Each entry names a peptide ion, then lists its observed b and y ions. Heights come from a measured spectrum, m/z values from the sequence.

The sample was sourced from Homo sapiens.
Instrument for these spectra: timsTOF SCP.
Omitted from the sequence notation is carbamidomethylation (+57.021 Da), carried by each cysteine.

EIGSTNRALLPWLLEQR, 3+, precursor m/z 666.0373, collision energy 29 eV
329.698	85	y5(2+)
432.220	65	y3
471.264	100	y7(2+)
471.754	46	b9(2+)
527.806	99	y8(2+)
528.296	28	b10(2+)
545.304	58	y4
576.822	51	b11(2+)
658.388	23	y5
726.404	75	b13(2+)
758.379	44	b7
844.468	49	y6
848.978	36	y14(2+)
941.520	50	y7
942.500	29	b9
1055.584	42	b10

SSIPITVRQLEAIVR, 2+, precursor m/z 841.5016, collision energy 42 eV
385.208	100	b4
387.271	91	y3
458.309	47	y4
498.292	57	b5
698.408	81	b7
700.435	52	y6
828.494	12	y7
854.509	71	b8
982.568	35	b9

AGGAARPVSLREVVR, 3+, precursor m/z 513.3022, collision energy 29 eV
274.187	71	y2
373.256	47	y3
440.754	85	b10(2+)
484.263	50	b6
502.298	45	y4
518.804	65	b11(2+)
527.822	100	y9(2+)
583.325	52	b12(2+)
641.391	16	y11(2+)
680.384	44	b8
682.394	16	b14(2+)
767.416	41	b9
858.516	35	y7
880.500	36	b10

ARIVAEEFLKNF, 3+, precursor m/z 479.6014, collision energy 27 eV
228.146	66	b2
280.129	74	y2
341.230	40	b3
408.224	54	y3
440.298	64	b4
511.335	47	b5
640.378	100	b6
769.420	42	b7
916.489	55	b8
1029.573	22	b9

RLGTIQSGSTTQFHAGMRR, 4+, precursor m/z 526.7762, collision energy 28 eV
428.262	100	b4
437.727	42	y7(2+)
450.749	64	b9(2+)
501.756	63	y8(2+)
519.282	20	y4
541.346	72	b5
552.280	81	y9(2+)
590.319	20	y5
602.804	7	y10(2+)
646.320	30	y11(2+)
669.404	54	b6
674.831	58	y12(2+)
718.347	89	y13(2+)
727.378	42	y6
782.376	25	y14(2+)

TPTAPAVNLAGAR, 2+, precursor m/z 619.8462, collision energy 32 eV
300.155	58	b3
303.178	17	y3
371.193	31	b4
374.215	21	y4
487.299	34	y5
539.282	14	b6
601.342	45	y6
700.410	31	y7
771.447	30	y8
868.500	100	y9
939.537	19	y10
1040.585	25	y11

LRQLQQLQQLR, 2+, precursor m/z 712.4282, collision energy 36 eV
270.192	59	b2
288.203	23	y2
398.251	63	b3
416.262	35	y3
511.335	10	b4
544.320	100	y4
639.394	71	b5
657.404	35	y5
767.452	31	b6
785.463	47	y6
880.536	28	b7
913.521	26	y7
1008.595	35	b8

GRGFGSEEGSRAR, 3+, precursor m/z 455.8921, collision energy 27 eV
246.156	45	y2
273.659	52	y5(2+)
338.180	51	y6(2+)
418.220	62	b4
474.728	76	y9(2+)
475.241	20	b5
546.311	47	y5
548.263	54	y10(2+)
560.760	50	b11(2+)
562.273	47	b6
576.773	100	y11(2+)
596.279	32	b12(2+)
691.316	66	b7
820.358	34	b8

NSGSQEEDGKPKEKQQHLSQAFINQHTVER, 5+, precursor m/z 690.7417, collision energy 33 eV
202.082	76	b2
321.172	79	y5(2+)
346.136	85	b4
385.201	100	y6(2+)
403.230	79	y3
442.223	57	y7(2+)
504.278	83	y4
607.817	46	y10(2+)
641.337	44	y5
671.847	73	y11(2+)
715.363	85	y12(2+)
732.279	44	b7
769.395	64	y6
883.438	27	y7
1143.591	37	y9

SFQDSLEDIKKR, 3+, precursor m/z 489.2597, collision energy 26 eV
272.700	65	y4(2+)
303.214	42	y2
431.309	14	y3
451.277	14	y7(2+)
494.793	66	y8(2+)
544.393	55	y4
552.306	100	y9(2+)
582.283	35	b10(2+)
616.336	60	y10(2+)
646.330	40	b11(2+)
659.420	38	y5
689.870	55	y11(2+)
788.462	29	y6
901.547	23	y7
988.579	16	y8

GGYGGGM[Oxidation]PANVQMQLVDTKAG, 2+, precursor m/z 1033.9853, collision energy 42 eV
376.219	36	y4
491.246	100	y5
590.314	29	y6
596.213	7	b7
703.398	19	y7
764.303	38	b9
831.457	26	y8
1189.625	29	y11